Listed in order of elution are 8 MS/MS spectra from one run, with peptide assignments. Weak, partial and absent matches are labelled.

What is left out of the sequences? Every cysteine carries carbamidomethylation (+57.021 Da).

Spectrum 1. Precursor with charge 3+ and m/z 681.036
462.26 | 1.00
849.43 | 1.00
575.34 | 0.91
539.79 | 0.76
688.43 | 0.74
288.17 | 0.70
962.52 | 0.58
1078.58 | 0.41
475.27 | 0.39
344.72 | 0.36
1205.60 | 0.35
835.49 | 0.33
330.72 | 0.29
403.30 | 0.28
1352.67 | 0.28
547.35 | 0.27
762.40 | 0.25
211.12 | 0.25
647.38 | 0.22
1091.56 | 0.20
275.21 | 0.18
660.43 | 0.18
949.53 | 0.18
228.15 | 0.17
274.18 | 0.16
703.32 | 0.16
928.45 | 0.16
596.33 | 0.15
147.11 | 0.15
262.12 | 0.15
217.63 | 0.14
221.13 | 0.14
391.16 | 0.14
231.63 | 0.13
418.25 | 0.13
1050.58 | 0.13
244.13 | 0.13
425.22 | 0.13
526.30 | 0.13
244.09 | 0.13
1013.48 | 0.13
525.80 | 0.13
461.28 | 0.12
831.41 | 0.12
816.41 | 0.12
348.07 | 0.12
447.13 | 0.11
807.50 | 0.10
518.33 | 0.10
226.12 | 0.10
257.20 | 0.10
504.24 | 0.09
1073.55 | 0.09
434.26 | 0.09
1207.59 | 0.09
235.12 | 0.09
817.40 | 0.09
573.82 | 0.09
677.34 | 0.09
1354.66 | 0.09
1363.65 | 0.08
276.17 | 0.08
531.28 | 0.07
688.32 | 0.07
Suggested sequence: ARPHLIFNELSDEDKKK picked at isotope +1 [0.99]
Protein's organism: Pseudoramibacter alactolyticus
Peak annotations:
462.26 | 1.00 b4
849.43 | 1.00 y7
575.34 | 0.91 b5
539.79 | 0.76 b9^2
688.43 | 0.74 b6
288.17 | 0.70 b5^2
962.52 | 0.58 y8
1078.58 | 0.41 b9
475.27 | 0.39 b8^2
344.72 | 0.36 b6^2
1205.60 | 0.35 y10
835.49 | 0.33 b7
330.72 | 0.29 ?
403.30 | 0.28 y3
1352.67 | 0.28 y11
547.35 | 0.27 a5
762.40 | 0.25 y6
211.12 | 0.25 b2-NH3
647.38 | 0.22 y5
1091.56 | 0.20 y9
275.21 | 0.18 y2
660.43 | 0.18 a6
949.53 | 0.18 b8
228.15 | 0.17 b2
274.18 | 0.16 ?
703.32 | 0.16 ?
928.45 | 0.16 ?
596.33 | 0.15 b10^2
147.11 | 0.15 y1
262.12 | 0.15 int FN
217.63 | 0.14 ?
221.13 | 0.14 ?
391.16 | 0.14 int FNE
231.63 | 0.13 b4^2
418.25 | 0.13 b7^2
1050.58 | 0.13 a9
244.13 | 0.13 int DK
425.22 | 0.13 y7^2
526.30 | 0.13 ?
244.09 | 0.13 int NE
1013.48 | 0.13 ?
525.80 | 0.13 ?
461.28 | 0.12 ?
831.41 | 0.12 y7-H2O
816.41 | 0.12 ?
348.07 | 0.12 ?
447.13 | 0.11 int SDED
807.50 | 0.10 a7
518.33 | 0.10 y4
226.12 | 0.10 ?
257.20 | 0.10 y2-H2O
504.24 | 0.09 int IFNE
1073.55 | 0.09 y9-H2O
434.26 | 0.09 a4
1207.59 | 0.09 ?
235.12 | 0.09 int PH
817.40 | 0.09 ?
573.82 | 0.09 ?
677.34 | 0.09 ?
1354.66 | 0.09 ?
1363.65 | 0.08 ?
276.17 | 0.08 ?
531.28 | 0.07 b9-NH3^2
688.32 | 0.07 ?

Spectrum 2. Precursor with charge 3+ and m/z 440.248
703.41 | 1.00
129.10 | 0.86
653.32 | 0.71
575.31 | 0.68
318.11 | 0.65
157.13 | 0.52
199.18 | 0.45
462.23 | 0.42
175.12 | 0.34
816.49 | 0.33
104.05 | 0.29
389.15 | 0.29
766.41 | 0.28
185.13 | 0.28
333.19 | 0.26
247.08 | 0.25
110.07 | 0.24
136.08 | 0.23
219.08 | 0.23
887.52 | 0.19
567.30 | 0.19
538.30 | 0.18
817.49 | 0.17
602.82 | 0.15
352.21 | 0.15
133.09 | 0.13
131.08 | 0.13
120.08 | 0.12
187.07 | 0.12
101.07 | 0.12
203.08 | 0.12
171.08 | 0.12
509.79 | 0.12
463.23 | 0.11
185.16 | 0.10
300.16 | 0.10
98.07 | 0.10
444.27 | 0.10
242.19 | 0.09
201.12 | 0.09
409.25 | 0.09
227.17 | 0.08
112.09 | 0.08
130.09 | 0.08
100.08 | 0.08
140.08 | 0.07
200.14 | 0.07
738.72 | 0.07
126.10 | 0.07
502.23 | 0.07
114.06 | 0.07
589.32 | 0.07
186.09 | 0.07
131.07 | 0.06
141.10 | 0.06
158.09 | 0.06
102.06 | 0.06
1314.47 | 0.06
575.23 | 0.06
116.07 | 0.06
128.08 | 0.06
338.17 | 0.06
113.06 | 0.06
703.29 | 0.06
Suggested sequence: IADMAIKIEASR picked at isotope +1 [0.99]
Protein's organism: Pseudoramibacter alactolyticus
Peak annotations:
703.41 | 1.00 y6
129.10 | 0.86 ?
653.32 | 0.71 ?
575.31 | 0.68 y5
318.11 | 0.65 int ADM
157.13 | 0.52 a2
199.18 | 0.45 ?
462.23 | 0.42 y4
175.12 | 0.34 y1
816.49 | 0.33 y7
104.05 | 0.29 immonium M
389.15 | 0.29 int ADMA
766.41 | 0.28 ?
185.13 | 0.28 b2
333.19 | 0.26 y3
247.08 | 0.25 int DM
110.07 | 0.24 ?
136.08 | 0.23 ?
219.08 | 0.23 int DM-CO
887.52 | 0.19 y8
567.30 | 0.19 y10^2
538.30 | 0.18 ?
817.49 | 0.17 ?
602.82 | 0.15 y11^2
352.21 | 0.15 y6^2
133.09 | 0.13 ?
131.08 | 0.13 ?
120.08 | 0.12 ?
187.07 | 0.12 int AD
101.07 | 0.12 ?
203.08 | 0.12 int MA
171.08 | 0.12 ?
509.79 | 0.12 y9^2
463.23 | 0.11 ?
185.16 | 0.10 ?
300.16 | 0.10 b3
98.07 | 0.10 ?
444.27 | 0.10 y8^2
242.19 | 0.09 int IK
201.12 | 0.09 ?
409.25 | 0.09 ?
227.17 | 0.08 ?
112.09 | 0.08 immonium R-NH3
130.09 | 0.08 ?
100.08 | 0.08 ?
140.08 | 0.07 ?
200.14 | 0.07 ?
738.72 | 0.07 ?
126.10 | 0.07 ?
502.23 | 0.07 b5
114.06 | 0.07 ?
589.32 | 0.07 ?
186.09 | 0.07 ?
131.07 | 0.06 ?
141.10 | 0.06 ?
158.09 | 0.06 y1-NH3
102.06 | 0.06 immonium E
1314.47 | 0.06 ?
575.23 | 0.06 ?
116.07 | 0.06 ?
128.08 | 0.06 ?
338.17 | 0.06 ?
113.06 | 0.06 ?
703.29 | 0.06 ?

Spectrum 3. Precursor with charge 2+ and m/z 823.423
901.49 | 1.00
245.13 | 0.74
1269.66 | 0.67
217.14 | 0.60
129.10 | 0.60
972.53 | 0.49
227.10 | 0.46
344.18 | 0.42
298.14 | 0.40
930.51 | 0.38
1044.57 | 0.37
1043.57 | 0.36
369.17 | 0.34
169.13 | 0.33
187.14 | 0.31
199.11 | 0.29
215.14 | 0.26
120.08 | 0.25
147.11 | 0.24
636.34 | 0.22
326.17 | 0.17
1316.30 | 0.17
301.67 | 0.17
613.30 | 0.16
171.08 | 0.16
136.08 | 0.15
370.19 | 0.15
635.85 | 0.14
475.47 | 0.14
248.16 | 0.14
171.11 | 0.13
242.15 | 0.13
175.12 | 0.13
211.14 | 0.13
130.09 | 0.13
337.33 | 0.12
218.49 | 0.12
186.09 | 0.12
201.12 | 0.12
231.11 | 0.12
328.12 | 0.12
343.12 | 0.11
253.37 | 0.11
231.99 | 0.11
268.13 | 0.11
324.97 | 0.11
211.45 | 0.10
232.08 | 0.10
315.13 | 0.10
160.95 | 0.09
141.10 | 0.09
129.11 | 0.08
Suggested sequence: LMMPEAAPEVQSITK picked at isotope +1 [0.99]
Protein's organism: Pseudoramibacter alactolyticus
Peak annotations:
901.49 | 1.00 y8
245.13 | 0.74 b2
1269.66 | 0.67 y12
217.14 | 0.60 a2
129.10 | 0.60 y1-H2O
972.53 | 0.49 y9
227.10 | 0.46 ?
344.18 | 0.42 ?
298.14 | 0.40 int PEA
930.51 | 0.38 ?
1044.57 | 0.37 y10+i
1043.57 | 0.36 y10
369.17 | 0.34 int PEAA
169.13 | 0.33 ?
187.14 | 0.31 ?
199.11 | 0.29 ?
215.14 | 0.26 ?
120.08 | 0.25 ?
147.11 | 0.24 y1
636.34 | 0.22 ?
326.17 | 0.17 int PEV
1316.30 | 0.17 ?
301.67 | 0.17 ?
613.30 | 0.16 ?
171.08 | 0.16 ?
136.08 | 0.15 ?
370.19 | 0.15 ?
635.85 | 0.14 ?
475.47 | 0.14 ?
248.16 | 0.14 y2
171.11 | 0.13 ?
242.15 | 0.13 ?
175.12 | 0.13 ?
211.14 | 0.13 ?
130.09 | 0.13 y1-NH3
337.33 | 0.12 ?
218.49 | 0.12 ?
186.09 | 0.12 ?
201.12 | 0.12 ?
231.11 | 0.12 ?
328.12 | 0.12 ?
343.12 | 0.11 ?
253.37 | 0.11 ?
231.99 | 0.11 ?
268.13 | 0.11 ?
324.97 | 0.11 ?
211.45 | 0.10 ?
232.08 | 0.10 ?
315.13 | 0.10 ?
160.95 | 0.09 ?
141.10 | 0.09 ?
129.11 | 0.08 ?

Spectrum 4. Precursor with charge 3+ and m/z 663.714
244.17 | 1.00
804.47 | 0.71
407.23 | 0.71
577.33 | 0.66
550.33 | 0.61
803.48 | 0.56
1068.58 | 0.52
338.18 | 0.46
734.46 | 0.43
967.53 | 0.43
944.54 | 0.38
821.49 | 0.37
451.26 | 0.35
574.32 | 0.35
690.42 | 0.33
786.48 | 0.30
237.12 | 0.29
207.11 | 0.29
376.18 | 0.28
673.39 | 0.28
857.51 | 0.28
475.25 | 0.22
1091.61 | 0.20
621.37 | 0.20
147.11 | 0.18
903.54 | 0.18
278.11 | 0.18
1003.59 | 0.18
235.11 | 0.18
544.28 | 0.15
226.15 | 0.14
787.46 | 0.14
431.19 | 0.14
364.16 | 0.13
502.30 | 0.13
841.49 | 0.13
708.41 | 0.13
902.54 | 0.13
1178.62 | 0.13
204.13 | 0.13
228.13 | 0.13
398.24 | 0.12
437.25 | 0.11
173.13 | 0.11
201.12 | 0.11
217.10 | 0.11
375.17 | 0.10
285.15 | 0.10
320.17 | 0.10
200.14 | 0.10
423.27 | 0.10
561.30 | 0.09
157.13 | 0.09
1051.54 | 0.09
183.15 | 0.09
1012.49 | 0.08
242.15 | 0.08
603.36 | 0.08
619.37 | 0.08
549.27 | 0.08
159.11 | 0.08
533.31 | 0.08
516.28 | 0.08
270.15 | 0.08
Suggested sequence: LSHLVLASVTYNLGIYPK picked at isotope +1 [0.98]
Protein's organism: Pseudoramibacter alactolyticus
Peak annotations:
244.17 | 1.00 y2
804.47 | 0.71 y7
407.23 | 0.71 y3
577.33 | 0.66 y5
550.33 | 0.61 b5
803.48 | 0.56 b8-H2O
1068.58 | 0.52 y9
338.18 | 0.46 b3
734.46 | 0.43 b7
967.53 | 0.43 y8
944.54 | 0.38 ?
821.49 | 0.37 b8
451.26 | 0.35 b4
574.32 | 0.35 ?
690.42 | 0.33 y6
786.48 | 0.30 ?
237.12 | 0.29 ?
207.11 | 0.29 ?
376.18 | 0.28 ?
673.39 | 0.28 y6-NH3
857.51 | 0.28 ?
475.25 | 0.22 ?
1091.61 | 0.20 ?
621.37 | 0.20 ?
147.11 | 0.18 y1
903.54 | 0.18 b9-H2O+i
278.11 | 0.18 int YN
1003.59 | 0.18 b10-H2O
235.11 | 0.18 ?
544.28 | 0.15 ?
226.15 | 0.14 y2-H2O
787.46 | 0.14 ?
431.19 | 0.14 ?
364.16 | 0.13 ?
502.30 | 0.13 b10-H2O^2
841.49 | 0.13 ?
708.41 | 0.13 ?
902.54 | 0.13 b9-H2O
1178.62 | 0.13 ?
204.13 | 0.13 ?
228.13 | 0.13 int NL
398.24 | 0.12 int NLGI
437.25 | 0.11 int SHLV
173.13 | 0.11 a2
201.12 | 0.11 b2
217.10 | 0.11 ?
375.17 | 0.10 ?
285.15 | 0.10 int NLG
320.17 | 0.10 b3-H2O
200.14 | 0.10 int NL-CO
423.27 | 0.10 a4
561.30 | 0.09 ?
157.13 | 0.09 ?
1051.54 | 0.09 y9-NH3
183.15 | 0.09 ?
1012.49 | 0.08 ?
242.15 | 0.08 ?
603.36 | 0.08 ?
619.37 | 0.08 ?
549.27 | 0.08 ?
159.11 | 0.08 ?
533.31 | 0.08 ?
516.28 | 0.08 ?
270.15 | 0.08 ?

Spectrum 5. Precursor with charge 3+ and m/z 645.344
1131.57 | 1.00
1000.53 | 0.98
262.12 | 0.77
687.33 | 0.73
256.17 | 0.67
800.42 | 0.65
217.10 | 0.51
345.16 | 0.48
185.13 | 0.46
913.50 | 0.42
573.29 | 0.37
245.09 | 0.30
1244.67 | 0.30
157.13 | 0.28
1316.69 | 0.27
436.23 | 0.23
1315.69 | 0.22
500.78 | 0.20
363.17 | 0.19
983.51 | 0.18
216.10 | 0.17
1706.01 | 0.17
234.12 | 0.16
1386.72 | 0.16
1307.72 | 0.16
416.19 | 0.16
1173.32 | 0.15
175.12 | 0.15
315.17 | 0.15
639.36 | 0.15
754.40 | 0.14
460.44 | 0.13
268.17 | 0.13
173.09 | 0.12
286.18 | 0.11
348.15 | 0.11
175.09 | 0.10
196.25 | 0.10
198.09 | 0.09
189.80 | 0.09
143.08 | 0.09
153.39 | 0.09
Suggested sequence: FNTAIAALMSLLNHFNR picked at isotope +1 [0.99]
Protein's organism: Pseudoramibacter alactolyticus
Peak annotations:
1131.57 | 1.00 y9
1000.53 | 0.98 y8
262.12 | 0.77 b2
687.33 | 0.73 y5
256.17 | 0.67 int AIA
800.42 | 0.65 y6
217.10 | 0.51 ?
345.16 | 0.48 b3-H2O
185.13 | 0.46 int AI
913.50 | 0.42 y7
573.29 | 0.37 y4
245.09 | 0.30 b2-NH3
1244.67 | 0.30 y10
157.13 | 0.28 int AI-CO
1316.69 | 0.27 y11+i
436.23 | 0.23 y3
1315.69 | 0.22 y11
500.78 | 0.20 y8^2
363.17 | 0.19 b3
983.51 | 0.18 y8-NH3
216.10 | 0.17 int NT
1706.01 | 0.17 ?
234.12 | 0.16 a2
1386.72 | 0.16 y12
1307.72 | 0.16 ?
416.19 | 0.16 b4-H2O
1173.32 | 0.15 ?
175.12 | 0.15 y1
315.17 | 0.15 ?
639.36 | 0.15 ?
754.40 | 0.14 ?
460.44 | 0.13 ?
268.17 | 0.13 int TAI-H2O
173.09 | 0.12 int TA
286.18 | 0.11 int TAI
348.15 | 0.11 ?
175.09 | 0.10 ?
196.25 | 0.10 ?
198.09 | 0.09 int NT-H2O
189.80 | 0.09 ?
143.08 | 0.09 int AA
153.39 | 0.09 ?

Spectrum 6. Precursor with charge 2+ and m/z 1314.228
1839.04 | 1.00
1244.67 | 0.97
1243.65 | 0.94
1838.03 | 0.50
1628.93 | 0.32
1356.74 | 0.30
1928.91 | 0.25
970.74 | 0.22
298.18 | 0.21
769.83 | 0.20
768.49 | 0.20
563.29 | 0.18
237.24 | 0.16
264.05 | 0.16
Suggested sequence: ALLTGTCAPLSALIPEVIDALAPYR picked at isotope +2 [0.60]
Peak annotations:
1839.04 | 1.00 y17+i
1244.67 | 0.97 ?
1243.65 | 0.94 y11
1838.03 | 0.50 y17
1628.93 | 0.32 ?
1356.74 | 0.30 y12
1928.91 | 0.25 ?
970.74 | 0.22 ?
298.18 | 0.21 int PLS
769.83 | 0.20 ?
768.49 | 0.20 ?
563.29 | 0.18 ?
237.24 | 0.16 ?
264.05 | 0.16 ?

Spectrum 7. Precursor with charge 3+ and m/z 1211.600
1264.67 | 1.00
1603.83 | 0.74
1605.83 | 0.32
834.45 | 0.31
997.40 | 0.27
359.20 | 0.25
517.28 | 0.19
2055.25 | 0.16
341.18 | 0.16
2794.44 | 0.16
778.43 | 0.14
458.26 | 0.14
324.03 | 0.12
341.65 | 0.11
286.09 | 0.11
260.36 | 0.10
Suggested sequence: GSTIVPLYDDMFDILSEMPELPAYVGFITGPSR picked at isotope +2 [0.60]
Peak annotations:
1264.67 | 1.00 y12
1603.83 | 0.74 y15
1605.83 | 0.32 ?
834.45 | 0.31 y8
997.40 | 0.27 ?
359.20 | 0.25 b4
517.28 | 0.19 y5
2055.25 | 0.16 ?
341.18 | 0.16 b4-H2O
2794.44 | 0.16 ?
778.43 | 0.14 ?
458.26 | 0.14 b5
324.03 | 0.12 ?
341.65 | 0.11 ?
286.09 | 0.11 ?
260.36 | 0.10 ?

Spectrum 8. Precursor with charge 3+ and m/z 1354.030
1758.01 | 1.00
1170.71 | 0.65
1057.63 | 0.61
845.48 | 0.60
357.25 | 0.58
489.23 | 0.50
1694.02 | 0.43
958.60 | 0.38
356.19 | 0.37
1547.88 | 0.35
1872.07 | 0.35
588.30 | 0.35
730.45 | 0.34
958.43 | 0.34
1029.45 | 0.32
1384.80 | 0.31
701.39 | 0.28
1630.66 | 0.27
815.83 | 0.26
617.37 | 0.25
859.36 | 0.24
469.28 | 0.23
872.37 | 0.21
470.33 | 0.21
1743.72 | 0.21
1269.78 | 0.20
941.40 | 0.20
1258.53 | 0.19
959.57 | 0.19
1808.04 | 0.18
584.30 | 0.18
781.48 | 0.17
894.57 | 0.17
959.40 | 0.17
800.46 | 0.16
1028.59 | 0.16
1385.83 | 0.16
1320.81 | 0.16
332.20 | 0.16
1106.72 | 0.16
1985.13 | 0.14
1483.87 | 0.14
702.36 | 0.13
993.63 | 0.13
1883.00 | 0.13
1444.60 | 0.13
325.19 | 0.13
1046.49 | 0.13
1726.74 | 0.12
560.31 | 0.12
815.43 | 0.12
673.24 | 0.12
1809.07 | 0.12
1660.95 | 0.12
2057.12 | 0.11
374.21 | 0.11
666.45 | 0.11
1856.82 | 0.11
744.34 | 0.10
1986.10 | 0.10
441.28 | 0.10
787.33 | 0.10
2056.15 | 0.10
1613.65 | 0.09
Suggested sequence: IQNIDCDVANDGEEGLLFALNPIYDVIVLDIM[Oxidation]LPLK picked at isotope +1 [0.99]
Protein's organism: Pseudoramibacter alactolyticus
Peak annotations:
1758.01 | 1.00 y15
1170.71 | 0.65 y10
1057.63 | 0.61 y9
845.48 | 0.60 y7
357.25 | 0.58 y3
489.23 | 0.50 int PIYD
1694.02 | 0.43 y15-CH4SO
958.60 | 0.38 ?
356.19 | 0.37 b3
1547.88 | 0.35 y13
1872.07 | 0.35 y16
588.30 | 0.35 int PIYDV
730.45 | 0.34 y6
958.43 | 0.34 b8
1029.45 | 0.32 b9
1384.80 | 0.31 y12
701.39 | 0.28 int PIYDVI
1630.66 | 0.27 b15
815.83 | 0.26 ?
617.37 | 0.25 y5
859.36 | 0.24 b7
469.28 | 0.23 b4
872.37 | 0.21 ?
470.33 | 0.21 y4
1743.72 | 0.21 b16
1269.78 | 0.20 y11
941.40 | 0.20 b8-NH3
1258.53 | 0.19 b11
959.57 | 0.19 ?
1808.04 | 0.18 y16-CH4SO
584.30 | 0.18 b5
781.48 | 0.17 y7-CH4SO
894.57 | 0.17 y8-CH4SO
959.40 | 0.17 ?
800.46 | 0.16 ?
1028.59 | 0.16 y18^2
1385.83 | 0.16 ?
1320.81 | 0.16 y12-CH4SO
332.20 | 0.16 int LFA
1106.72 | 0.16 y10-CH4SO
1985.13 | 0.14 y17
1483.87 | 0.14 y13-CH4SO
702.36 | 0.13 ?
993.63 | 0.13 y9-CH4SO
1883.00 | 0.13 ?
1444.60 | 0.13 b13
325.19 | 0.13 int LNP
1046.49 | 0.13 ?
1726.74 | 0.12 b16-NH3
560.31 | 0.12 ?
815.43 | 0.12 ?
673.24 | 0.12 ?
1809.07 | 0.12 ?
1660.95 | 0.12 y14
2057.12 | 0.11 ?
374.21 | 0.11 int PIY
666.45 | 0.11 y6-CH4SO
1856.82 | 0.11 b17
744.34 | 0.10 b6
1986.10 | 0.10 ?
441.28 | 0.10 a4
787.33 | 0.10 ?
2056.15 | 0.10 y18
1613.65 | 0.09 b15-NH3

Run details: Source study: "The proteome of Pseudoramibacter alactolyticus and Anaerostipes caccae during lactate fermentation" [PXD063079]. Organisms in this study: Anaerostipes caccae and Pseudoramibacter alactolyticus. Proteomics of the chain-elongating bacteria Pseudoramibacter alactolyticus and Anaerostipes caccae grown on lactate with added acetate. For P. alactolyticus, the effect of leaving out acetate on the soluble proteome was also tested by comparing cultures grown on lactate with and without acetate. Conditions of this sample: material: cells; time: mid-exponential phase. Enzyme used for proteolysis: trypsin. The instrument in this experiment was Q Exactive; ions were fragmented by HCD.